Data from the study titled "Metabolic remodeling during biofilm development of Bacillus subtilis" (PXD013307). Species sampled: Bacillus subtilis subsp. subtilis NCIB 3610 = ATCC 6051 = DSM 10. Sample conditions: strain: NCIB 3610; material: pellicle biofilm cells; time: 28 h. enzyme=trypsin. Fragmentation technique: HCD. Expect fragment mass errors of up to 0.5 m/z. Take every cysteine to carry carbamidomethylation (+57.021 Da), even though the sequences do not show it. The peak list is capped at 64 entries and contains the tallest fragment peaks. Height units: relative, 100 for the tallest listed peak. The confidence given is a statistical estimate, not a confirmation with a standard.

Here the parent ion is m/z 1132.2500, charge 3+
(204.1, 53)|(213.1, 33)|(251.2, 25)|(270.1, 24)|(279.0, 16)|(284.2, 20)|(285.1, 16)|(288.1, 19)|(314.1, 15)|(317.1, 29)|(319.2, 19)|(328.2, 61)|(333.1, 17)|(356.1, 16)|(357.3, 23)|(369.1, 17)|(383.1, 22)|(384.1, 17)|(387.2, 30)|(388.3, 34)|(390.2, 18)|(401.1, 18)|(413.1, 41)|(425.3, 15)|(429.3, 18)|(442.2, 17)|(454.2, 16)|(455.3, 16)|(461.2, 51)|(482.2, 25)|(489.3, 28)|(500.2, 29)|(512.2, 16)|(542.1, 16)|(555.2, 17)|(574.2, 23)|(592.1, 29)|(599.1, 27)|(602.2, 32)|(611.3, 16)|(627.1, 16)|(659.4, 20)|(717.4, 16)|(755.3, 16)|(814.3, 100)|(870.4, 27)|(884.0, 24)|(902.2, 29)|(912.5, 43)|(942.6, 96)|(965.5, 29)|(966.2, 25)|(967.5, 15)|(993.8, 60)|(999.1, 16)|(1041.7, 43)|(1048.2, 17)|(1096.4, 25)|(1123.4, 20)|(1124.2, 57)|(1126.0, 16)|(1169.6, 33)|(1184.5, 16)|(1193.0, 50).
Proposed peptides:
  VLDATPWEVGQTIHPHPTLSEAIGEAALAADGK: probable, 90%
Mods: none; Molecular formula: C151H236N40O49; Monoisotopic mass: 3393.7205 Da; Mass error: +2.3 ppm; Intensity explained: 23%; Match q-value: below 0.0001
Labelled peaks: y2 204.1 | y3 319.2 | y4 390.2 | y5 461.2 | y6 574.2 | y24^2 1193.0 | b2 213.1 | b3 328.2 | b5 500.2 | b8 912.5 | b5-H2O 482.2